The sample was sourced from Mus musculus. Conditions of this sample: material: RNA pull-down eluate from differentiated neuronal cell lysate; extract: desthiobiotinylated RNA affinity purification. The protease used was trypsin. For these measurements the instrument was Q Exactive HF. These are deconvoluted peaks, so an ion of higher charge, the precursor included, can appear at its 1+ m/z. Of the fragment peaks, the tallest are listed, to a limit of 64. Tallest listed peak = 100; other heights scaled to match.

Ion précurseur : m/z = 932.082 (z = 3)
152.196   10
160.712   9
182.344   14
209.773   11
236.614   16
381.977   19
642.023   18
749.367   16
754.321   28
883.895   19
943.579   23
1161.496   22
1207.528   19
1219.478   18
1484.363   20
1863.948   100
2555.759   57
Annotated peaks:
* 754.321 = y6+
* 1161.496 = y19++
Candidates, best first: {"NASTVSSNEYEFIELNNQDEEYAK": "low"}
Measured neutral mass: 2793.224 Da